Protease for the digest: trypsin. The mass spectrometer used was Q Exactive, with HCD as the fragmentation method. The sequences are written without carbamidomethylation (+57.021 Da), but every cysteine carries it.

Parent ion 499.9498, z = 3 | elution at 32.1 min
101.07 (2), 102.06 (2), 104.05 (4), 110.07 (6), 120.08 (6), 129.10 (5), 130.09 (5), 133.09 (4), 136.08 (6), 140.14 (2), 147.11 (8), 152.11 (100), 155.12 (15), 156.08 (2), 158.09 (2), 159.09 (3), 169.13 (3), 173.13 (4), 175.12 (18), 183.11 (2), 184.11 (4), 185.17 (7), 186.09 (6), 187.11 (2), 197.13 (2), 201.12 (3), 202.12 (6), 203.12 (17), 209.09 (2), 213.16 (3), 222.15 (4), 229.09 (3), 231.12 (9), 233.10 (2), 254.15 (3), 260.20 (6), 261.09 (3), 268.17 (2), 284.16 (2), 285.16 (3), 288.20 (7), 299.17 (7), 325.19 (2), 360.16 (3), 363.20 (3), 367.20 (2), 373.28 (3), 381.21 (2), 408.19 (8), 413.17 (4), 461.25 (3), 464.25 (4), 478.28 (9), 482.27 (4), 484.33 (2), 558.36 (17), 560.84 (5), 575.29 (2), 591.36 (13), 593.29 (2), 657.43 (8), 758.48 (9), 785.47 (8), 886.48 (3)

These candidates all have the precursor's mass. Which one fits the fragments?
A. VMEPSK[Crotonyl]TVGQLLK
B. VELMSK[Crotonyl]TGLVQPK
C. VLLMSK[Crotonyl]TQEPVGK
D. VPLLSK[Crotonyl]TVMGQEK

VMEPSK[Crotonyl]TVGQLLK, option A. Match counts for b and y ions: 8 for A, 1 for B, 3 for C and 2 for D.

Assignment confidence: probable, 90%
Ions assigned: 147.11 [y1], 260.20 [y2], 373.28 [y3], 558.36 [y5], 657.43 [y6], 758.48 [y7], 231.12 [b2], 360.16 [b3], 129.10 [y1-H2O], 130.09 [y1-NH3], 560.84 [y10-H2O^2], 203.12 [a2], 285.16 [internal VGQ], 299.17 [internal GQL], 363.20 [internal PSK[Crotonyl]-H2O], 381.21 [internal PSK[Crotonyl]], 101.07 [imm(Q)], 102.06 [imm(E)], 104.05 [imm(M)]